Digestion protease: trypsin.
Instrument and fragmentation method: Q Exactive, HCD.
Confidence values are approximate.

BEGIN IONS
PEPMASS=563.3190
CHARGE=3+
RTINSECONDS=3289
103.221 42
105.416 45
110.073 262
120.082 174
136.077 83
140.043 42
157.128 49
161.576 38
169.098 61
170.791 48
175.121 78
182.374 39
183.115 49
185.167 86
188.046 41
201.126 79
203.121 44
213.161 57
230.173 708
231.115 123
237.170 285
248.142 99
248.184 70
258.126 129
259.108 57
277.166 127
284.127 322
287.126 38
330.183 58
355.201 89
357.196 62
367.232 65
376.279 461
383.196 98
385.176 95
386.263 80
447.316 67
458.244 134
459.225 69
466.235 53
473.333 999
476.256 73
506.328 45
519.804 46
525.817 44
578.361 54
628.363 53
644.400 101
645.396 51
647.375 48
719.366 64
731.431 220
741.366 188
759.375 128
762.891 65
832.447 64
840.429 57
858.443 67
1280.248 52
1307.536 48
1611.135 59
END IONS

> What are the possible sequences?
1. QFVTPADVVSGNPK(tmt) (confident)

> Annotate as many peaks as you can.
immonium F 120.082, int(PA) 169.098, int(VT-H2O) 183.115, int(VT) 201.126, whole tag 230.173, y2++ 237.170, a2 248.142, b2-H2O 258.126, b2-NH3 259.108, int(PAD) 284.127, b3-H2O 357.196, y1 376.279, int(PADV) 383.196, int(TPAD) 385.176, b4-H2O 458.244, b4-NH3 459.225, y2 473.333, b4 476.256, y4 644.400, y5 731.431, b7-H2O 741.366, b7 759.375, b8-H2O 840.429, b8 858.443

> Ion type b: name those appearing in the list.
b4, b7 and b8.

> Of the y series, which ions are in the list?
y1, y2, y4 and y5.

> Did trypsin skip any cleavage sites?
No, none.